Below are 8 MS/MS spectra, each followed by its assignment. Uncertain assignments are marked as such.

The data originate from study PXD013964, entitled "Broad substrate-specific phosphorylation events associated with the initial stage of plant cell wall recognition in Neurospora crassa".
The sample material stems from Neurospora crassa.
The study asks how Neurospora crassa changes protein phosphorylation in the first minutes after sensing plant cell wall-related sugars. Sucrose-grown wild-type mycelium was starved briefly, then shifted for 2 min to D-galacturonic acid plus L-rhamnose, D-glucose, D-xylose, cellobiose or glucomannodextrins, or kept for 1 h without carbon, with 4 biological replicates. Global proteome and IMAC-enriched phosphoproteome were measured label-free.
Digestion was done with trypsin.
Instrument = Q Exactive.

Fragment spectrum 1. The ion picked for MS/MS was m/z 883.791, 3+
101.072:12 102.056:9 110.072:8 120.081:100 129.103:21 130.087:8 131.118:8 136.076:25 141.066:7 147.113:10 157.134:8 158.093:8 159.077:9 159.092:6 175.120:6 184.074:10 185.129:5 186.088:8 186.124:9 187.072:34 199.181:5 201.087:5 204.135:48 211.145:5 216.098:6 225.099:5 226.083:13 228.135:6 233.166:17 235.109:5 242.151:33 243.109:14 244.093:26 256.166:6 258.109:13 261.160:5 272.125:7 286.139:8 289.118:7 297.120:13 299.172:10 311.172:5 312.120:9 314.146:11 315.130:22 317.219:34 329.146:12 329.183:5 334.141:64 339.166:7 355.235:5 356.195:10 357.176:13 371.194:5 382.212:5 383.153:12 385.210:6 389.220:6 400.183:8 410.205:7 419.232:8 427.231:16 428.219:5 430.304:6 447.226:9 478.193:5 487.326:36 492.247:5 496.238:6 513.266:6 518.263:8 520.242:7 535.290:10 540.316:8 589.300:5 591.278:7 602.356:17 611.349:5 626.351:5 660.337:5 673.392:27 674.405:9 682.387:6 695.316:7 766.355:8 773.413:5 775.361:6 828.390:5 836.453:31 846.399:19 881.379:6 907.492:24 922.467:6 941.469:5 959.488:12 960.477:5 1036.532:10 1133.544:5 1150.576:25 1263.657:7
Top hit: GEFIQEAAILQNAINEAYADGLIGK selected as M+1 (high, 90%) or GEFIQEAAILQN(+0.98)AINEAYADGLIGK (very low, 5%)
Calculated monoisotopic mass: 2647.3493 Da; Share of listed intensity explained: 81%
Fragment annotation for the first candidate:
y1 147.113
y2 204.135
y3 317.219
y4 430.304
y5 487.326
y6 602.356
y7 673.392
y8 836.453
y9 907.492
y10 1036.532
y11 1150.576
y12 1263.657
b2 187.072
b3 334.141
b4 447.226
b7 775.361
b8 846.399
b9 959.488
y1-H2O 129.103
y1-NH3 130.087
y2-H2O 186.124
y11-NH3 1133.544
b8-H2O 828.390
b9-H2O 941.469
a2 159.077
a4 419.232
internal AI-CO 157.134
internal NA-CO 158.093
internal AI 185.129
internal NA 186.088
internal EA 201.087
internal NE-CO 216.098
internal NE-H2O 226.083
internal IN 228.135
internal FI-CO 233.166
internal AY 235.109
internal IQ 242.151
internal QN 243.109
internal NE 244.093
internal AAI 256.166
internal QE 258.109
internal FI 261.160
internal EAA 272.125
internal DGL 286.139
internal NEA-H2O 297.120
internal NAI 299.172
internal QNA 314.146
internal NEA 315.130
internal QEA 329.146
internal INE-H2O 339.166
internal ILQ 355.235
internal LQN 356.195
internal INE 357.176
internal IQE 371.194
internal EAAI 385.210
internal FIQ 389.220
internal QEAA 400.183
internal LQNA 427.231
internal AINE 428.219
internal NEAY 478.193
internal EFIQ 518.263
imm(Q) 101.072
imm(E) 102.056
imm(F) 120.081
imm(Y) 136.076

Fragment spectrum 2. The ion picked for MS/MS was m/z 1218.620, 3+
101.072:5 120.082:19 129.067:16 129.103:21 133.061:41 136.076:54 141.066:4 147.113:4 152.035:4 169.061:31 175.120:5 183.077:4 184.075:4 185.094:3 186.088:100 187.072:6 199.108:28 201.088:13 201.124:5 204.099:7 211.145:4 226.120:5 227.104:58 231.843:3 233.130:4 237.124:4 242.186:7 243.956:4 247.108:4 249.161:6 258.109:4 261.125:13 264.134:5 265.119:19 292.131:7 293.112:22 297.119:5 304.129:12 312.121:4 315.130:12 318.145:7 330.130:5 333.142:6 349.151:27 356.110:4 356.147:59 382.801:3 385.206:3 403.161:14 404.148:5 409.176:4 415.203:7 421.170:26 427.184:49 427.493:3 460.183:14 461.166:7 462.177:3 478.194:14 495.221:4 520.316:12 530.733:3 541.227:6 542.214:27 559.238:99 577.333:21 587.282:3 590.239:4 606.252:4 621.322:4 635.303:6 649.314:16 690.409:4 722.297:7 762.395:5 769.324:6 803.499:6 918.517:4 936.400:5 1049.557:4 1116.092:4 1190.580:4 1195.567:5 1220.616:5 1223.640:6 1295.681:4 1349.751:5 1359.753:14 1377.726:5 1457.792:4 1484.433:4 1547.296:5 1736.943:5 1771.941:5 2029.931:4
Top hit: GQYEQYLAELKPLREELGITLKEDLYPEEAN selected as M+2 (high, 90%)
Calculated monoisotopic mass: 3650.8356 Da; Share of listed intensity explained: 71%
Fragment annotation:
y1 133.061
y2 204.099
y3 333.142
y5 559.238
y6 722.297
b2 186.088
b3 349.151
b4 478.194
b5 606.252
b6 769.324
b10 1195.567
b19++ 1116.092
y2-NH3 187.072
y3-H2O 315.130
y5-H2O 541.227
y5-NH3 542.214
b2-NH3 169.061
b4-H2O 460.183
b4-NH3 461.166
internal AE-H2O 183.077
internal PE-CO 199.108
internal AE 201.088
internal PL 211.145
internal PE 227.104
internal YP-CO 233.130
internal LK 242.186
internal EQ 258.109
internal YP 261.125
internal QY-CO 264.134
internal YE-CO 265.119
internal QY 292.131
internal YE 293.112
internal EEA-H2O 312.121
internal EEA 330.130
internal PEE 356.147
internal QYE-H2O 403.161
internal QYE 421.170
internal PEEA 427.184
imm(Q) 101.072
imm(Y) 136.076

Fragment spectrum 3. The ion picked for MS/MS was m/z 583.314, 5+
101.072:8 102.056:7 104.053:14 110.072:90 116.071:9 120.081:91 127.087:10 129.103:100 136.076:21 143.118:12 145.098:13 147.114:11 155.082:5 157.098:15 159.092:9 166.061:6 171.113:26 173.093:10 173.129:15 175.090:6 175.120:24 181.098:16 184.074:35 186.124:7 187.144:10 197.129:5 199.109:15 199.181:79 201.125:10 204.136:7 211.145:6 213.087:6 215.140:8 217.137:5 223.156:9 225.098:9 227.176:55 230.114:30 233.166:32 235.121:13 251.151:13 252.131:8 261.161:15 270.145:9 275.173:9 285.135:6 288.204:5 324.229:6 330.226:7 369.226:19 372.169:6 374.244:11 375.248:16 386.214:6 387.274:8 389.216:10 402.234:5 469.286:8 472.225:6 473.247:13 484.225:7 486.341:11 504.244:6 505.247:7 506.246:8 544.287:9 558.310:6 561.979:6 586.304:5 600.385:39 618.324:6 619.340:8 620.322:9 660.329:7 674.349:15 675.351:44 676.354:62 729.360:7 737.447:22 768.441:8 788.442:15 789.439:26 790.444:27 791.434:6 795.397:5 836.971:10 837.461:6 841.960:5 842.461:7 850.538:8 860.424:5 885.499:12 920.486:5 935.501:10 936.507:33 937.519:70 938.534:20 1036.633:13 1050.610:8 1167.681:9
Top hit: GVPTAMTISHFPHGPTLMVSLHNVVLR selected as M+1 (very high, 99%)
Calculated monoisotopic mass: 2910.5361 Da; Share of listed intensity explained: 32%
Fragment annotation:
y1 175.120
y2 288.204
y3 387.274
y4 486.341
y5 600.385
y6 737.447
y6++ 369.226
y7 850.538
y8++ 469.286
y9 1036.633
y10 1167.681
y14++ 768.441
y15++ 836.971
y16++ 885.499
b2 157.098
b12++ 620.322
a2 129.103
internal PTA 270.145
internal SHF 372.169
imm(M) 104.053
imm(H) 110.072
imm(F) 120.081

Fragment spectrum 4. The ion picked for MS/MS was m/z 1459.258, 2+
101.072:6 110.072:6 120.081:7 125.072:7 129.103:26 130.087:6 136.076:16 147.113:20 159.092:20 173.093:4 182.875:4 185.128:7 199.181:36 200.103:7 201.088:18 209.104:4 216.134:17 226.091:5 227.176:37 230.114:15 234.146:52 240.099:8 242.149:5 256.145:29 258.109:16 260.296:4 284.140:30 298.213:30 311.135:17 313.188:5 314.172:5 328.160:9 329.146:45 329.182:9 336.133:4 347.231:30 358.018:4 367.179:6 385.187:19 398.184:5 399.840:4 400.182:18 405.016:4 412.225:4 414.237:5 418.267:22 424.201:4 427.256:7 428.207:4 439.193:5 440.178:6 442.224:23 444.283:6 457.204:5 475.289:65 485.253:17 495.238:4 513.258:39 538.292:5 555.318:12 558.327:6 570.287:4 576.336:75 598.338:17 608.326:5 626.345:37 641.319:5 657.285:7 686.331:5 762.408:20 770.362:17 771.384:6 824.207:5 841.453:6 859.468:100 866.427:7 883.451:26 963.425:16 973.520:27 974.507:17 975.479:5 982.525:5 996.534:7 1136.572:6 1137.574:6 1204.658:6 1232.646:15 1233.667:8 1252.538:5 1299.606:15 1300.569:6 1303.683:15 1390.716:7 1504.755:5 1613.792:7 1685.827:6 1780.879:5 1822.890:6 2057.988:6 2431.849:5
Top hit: IIAEQAQELVHASNLYYNPWTGALSK selected as M+1 (moderate, 75%) or IIAEQAQELVHASNLYYN(+0.98)PWTGALSK (very low, 20%)
Fragment annotation for the first candidate:
y1 147.113
y2 234.146
y3 347.231
y4 418.267
y5 475.289
y6 576.336
y7 762.408
y8 859.468
y9 973.520
y10 1136.572
y14 1613.792
b2 227.176
b3 298.213
b4 427.256
b5 555.318
b6 626.345
b8 883.451
b9 996.534
b11 1232.646
b12 1303.683
b13 1390.716
b14 1504.755
y1-H2O 129.103
y1-NH3 130.087
y2-H2O 216.134
y6-H2O 558.327
y8-H2O 841.453
y20-NH3++ 1137.574
b5-NH3 538.292
b8-NH3 866.427
a2 199.181
internal AE-CO 173.093
internal IA 185.128
internal QA 200.103
internal AE 201.088
internal HA 209.104
internal TGA 230.114
internal EQ-H2O 240.099
internal GAL 242.149
internal PW-CO 256.145
internal EQ 258.109
internal PW 284.140
internal AEQ-H2O 311.135
internal IAE 314.172
internal QAQ 328.160
internal AEQ 329.146
internal GALS 329.182
internal PWT-H2O 367.179
internal PWT 385.187
internal NPW 398.184
internal AEQA 400.182
internal EQAQ 457.204
imm(Q) 101.072
imm(H) 110.072
imm(Y) 136.076
imm(W) 159.092

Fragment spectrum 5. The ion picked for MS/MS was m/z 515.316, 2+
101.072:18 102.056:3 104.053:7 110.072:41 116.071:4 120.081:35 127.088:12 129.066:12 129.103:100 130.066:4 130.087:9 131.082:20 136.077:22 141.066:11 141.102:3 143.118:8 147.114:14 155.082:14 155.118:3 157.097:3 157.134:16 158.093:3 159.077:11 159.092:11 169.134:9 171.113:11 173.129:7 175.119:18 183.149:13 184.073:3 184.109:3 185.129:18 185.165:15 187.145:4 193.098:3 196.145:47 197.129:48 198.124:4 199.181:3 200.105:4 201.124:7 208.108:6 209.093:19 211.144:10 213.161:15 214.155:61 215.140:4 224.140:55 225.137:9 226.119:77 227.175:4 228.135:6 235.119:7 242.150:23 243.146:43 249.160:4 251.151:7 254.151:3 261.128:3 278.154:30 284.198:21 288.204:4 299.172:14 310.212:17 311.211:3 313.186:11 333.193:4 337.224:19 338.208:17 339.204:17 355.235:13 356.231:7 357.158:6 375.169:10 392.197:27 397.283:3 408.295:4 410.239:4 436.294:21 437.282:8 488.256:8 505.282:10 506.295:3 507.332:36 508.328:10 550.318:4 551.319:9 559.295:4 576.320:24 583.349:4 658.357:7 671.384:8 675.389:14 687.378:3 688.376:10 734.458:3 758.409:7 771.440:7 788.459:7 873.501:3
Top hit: QLIVAINKM (high, 90%)
Calculated monoisotopic mass: 1028.6052 Da; Share of listed intensity explained: 34%
Fragment annotation:
y2 278.154
y3 392.197
y4 505.282
y5 576.320
y6 675.389
b2 242.150
b3 355.235
y2-NH3 261.128
y3-NH3 375.169
y4-NH3 488.256
y5-NH3 559.295
y6-NH3 658.357
y7-NH3 771.440
b2-H2O 224.140
b3-H2O 337.224
b3-NH3 338.208
b4-H2O 436.294
b4-NH3 437.282
b5-H2O 507.332
b7-H2O 734.458
a1 101.072
a2 214.155
internal IVA 284.198
internal AIN 299.172
internal INK 356.231
internal LIVA 397.283
imm(M) 104.053

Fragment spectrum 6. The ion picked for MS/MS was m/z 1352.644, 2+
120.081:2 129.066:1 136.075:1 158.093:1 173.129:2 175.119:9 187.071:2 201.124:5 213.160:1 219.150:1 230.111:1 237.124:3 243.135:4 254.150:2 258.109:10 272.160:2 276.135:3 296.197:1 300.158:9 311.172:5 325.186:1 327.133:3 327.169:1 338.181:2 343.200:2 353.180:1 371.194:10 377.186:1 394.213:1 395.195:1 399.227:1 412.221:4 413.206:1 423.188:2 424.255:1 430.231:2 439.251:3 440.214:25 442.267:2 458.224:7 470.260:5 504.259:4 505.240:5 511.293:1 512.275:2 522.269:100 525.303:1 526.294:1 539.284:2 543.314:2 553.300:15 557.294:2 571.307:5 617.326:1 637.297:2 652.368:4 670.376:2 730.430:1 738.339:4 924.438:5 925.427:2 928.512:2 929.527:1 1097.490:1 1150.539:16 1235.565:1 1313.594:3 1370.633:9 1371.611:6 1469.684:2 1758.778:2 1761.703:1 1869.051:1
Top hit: SIAGELVFQTGMVGYPESVTDPSYR selected as M+1 (moderate, 65%) or SIAGELVFQ(+0.98)TGMVGYPESVTDPSYR (very low, 35%)
Fragment annotation for the first candidate:
y1 175.119
y2 338.181
y4 522.269
y5 637.297
y6 738.339
y8 924.438
y10 1150.539
y11 1313.594
y12 1370.633
y13 1469.684
y16 1758.778
b2 201.124
b3 272.160
b5 458.224
b6 571.307
b7 670.376
y1-NH3 158.093
y4-H2O 504.259
y4-NH3 505.240
b3-H2O 254.150
b4-H2O 311.172
b5-H2O 440.214
b6-H2O 553.300
b7-H2O 652.368
a2 173.129
a5 430.231
a6 543.314
internal AG 129.066
internal GE 187.071
internal LV 213.160
internal QT 230.111
internal EL 243.135
internal AGE 258.109
internal FQ 276.135
internal IAGE 371.194
imm(F) 120.081
imm(Y) 136.075

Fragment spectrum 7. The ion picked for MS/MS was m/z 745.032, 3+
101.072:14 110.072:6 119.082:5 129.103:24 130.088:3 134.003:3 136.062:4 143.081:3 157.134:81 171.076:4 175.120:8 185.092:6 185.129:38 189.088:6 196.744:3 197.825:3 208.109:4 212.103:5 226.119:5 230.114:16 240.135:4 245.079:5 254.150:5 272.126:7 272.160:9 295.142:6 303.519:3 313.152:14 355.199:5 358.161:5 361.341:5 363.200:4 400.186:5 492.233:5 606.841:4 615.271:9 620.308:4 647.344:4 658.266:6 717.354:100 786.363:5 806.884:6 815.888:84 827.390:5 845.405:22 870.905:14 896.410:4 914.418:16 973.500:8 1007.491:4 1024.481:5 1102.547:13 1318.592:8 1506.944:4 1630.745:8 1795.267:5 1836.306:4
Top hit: ALSTTQPSQSEEKQPQETSR selected as M+1 (very high, 99%)
Calculated monoisotopic mass: 2231.0666 Da; Share of listed intensity explained: 76%
Fragment annotation:
y1 175.120
y3 363.200
y4 492.233
y5 620.308
y6 717.354
y7 845.405
y8 973.500
y9 1102.547
y14 1630.745
y14++ 815.888
y18++ 1024.481
b2 185.129
b3 272.160
b15++ 806.884
y7-H2O 827.390
y15-H2O++ 870.905
b3-H2O 254.150
b4-H2O 355.199
a2 157.134
internal ST-H2O 171.076
internal PS 185.092
internal ST 189.088
internal TQ-H2O 212.103
internal QP 226.119
internal TQ 230.114
internal QPS-H2O 295.142
internal QPS 313.152
internal PSQSEE 658.266
imm(Q) 101.072

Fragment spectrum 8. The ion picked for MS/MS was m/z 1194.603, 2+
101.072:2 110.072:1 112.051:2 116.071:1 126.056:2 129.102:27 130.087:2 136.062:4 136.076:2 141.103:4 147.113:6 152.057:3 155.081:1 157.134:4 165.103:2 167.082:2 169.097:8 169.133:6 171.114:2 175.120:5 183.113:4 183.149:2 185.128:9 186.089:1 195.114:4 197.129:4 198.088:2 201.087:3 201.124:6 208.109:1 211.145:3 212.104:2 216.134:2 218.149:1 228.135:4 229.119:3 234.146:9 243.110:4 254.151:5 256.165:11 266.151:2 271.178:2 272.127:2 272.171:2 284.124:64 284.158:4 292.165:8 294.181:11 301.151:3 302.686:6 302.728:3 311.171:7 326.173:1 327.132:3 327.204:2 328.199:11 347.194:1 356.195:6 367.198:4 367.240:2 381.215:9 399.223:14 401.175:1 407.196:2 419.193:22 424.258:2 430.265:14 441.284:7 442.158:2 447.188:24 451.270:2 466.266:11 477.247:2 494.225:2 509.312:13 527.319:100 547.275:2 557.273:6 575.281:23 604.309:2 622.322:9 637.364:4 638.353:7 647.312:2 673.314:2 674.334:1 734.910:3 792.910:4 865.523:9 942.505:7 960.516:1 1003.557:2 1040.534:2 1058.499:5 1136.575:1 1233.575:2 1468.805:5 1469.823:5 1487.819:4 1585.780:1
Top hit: EVPADYKPPTAVSS(+79.97)PIQPPVSK selected as M+1 (very low, 30%) or EVPADYKPPTAVS(+79.97)SPIQPPVSK selected as M+1 (very low, 25%) or EVPADYKPPT(+79.97)AVSSPIQPPVSK selected as M+1 (very low, 5%) or something else (low, 40%)
Fragment annotation for the first candidate:
y1 147.113
y2 234.146
y4 430.265
y5 527.319
y8 865.523
y15++ 792.910
b2 229.119
b3 326.173
y1-H2O 129.102
y1-NH3 130.087
y2-H2O 216.134
y5-H2O 509.312
y6-H2O 637.364
y6-NH3 638.353
b5-H2O 494.225
a2 201.124
internal PAD 284.124
internal PPV 294.181
internal PPTA 367.198
internal PPVS 381.215
internal DYK 407.196
internal KPPT 424.258
internal PADY 447.188
internal PPTAV 466.266
internal PADYK 575.281
imm(Q) 101.072
imm(Y) 136.076